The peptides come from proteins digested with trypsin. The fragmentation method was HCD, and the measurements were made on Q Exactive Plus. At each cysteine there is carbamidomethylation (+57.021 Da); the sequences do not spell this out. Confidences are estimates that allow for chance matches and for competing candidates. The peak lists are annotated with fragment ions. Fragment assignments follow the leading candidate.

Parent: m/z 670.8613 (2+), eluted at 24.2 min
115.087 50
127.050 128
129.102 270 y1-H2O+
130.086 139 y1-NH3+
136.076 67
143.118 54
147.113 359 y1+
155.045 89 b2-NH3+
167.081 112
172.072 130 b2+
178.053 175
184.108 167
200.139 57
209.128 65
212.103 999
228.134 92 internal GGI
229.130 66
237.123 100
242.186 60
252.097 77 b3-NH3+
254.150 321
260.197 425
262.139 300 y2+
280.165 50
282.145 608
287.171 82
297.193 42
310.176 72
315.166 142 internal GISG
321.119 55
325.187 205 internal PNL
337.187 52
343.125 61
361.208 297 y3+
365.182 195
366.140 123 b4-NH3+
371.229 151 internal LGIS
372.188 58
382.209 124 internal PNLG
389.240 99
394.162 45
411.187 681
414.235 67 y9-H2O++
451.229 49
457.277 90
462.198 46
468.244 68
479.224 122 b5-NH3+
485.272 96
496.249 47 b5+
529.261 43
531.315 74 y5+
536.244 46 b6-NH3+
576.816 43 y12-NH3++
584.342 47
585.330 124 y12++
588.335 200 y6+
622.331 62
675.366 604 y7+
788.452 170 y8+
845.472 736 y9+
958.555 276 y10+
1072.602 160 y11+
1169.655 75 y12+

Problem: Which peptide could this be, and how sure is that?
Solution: GNPNLGISGGIVDK
Certainty: 0.99

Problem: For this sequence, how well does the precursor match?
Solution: The m/z should be 670.8621 in theory, so the error is -1.1 ppm.

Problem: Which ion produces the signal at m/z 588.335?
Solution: Identity of m/z 588.335: y6+ - the last 6 residues (GGIVDK), charge 1+.

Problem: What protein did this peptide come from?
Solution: Large ribosomal subunit protein uL24 (rplX, A0A177N3F6, Methylomonas koyamae), residues 47 to 60.

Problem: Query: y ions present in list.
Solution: y1, y2, y3, y5, y6, y7, y8, y9, y10, y11 and y12.